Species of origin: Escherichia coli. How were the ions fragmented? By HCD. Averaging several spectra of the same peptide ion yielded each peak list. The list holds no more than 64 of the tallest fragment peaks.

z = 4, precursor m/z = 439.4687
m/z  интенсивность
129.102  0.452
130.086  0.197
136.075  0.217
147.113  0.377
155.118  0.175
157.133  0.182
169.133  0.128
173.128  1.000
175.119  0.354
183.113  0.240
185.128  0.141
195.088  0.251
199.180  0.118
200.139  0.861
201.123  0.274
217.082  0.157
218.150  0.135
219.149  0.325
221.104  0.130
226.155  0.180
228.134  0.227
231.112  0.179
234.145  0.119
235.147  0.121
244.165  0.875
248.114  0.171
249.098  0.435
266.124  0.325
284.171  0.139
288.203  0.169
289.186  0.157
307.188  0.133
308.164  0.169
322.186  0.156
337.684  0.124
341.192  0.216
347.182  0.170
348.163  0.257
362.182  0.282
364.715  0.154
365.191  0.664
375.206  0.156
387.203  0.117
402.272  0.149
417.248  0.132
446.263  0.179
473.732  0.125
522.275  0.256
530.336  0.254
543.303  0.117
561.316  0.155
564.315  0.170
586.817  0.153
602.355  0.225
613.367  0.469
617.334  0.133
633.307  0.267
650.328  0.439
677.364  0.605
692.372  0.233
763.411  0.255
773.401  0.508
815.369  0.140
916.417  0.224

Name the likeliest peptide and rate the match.
  QHVPVF[Dioxidation]VTDEMVGHK, 0.99

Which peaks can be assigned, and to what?
129.102 → y1-H2O
130.086 → y1-NH3
147.113 → y1
248.114 → b2-H2O
249.098 → b2-NH3
266.124 → b2
284.171 → y2
341.192 → y3
347.182 → b3-H2O
348.163 → b3-NH3
365.191 → b3
543.303 → b5-H2O
561.316 → b5
815.369 → y7
916.417 → y8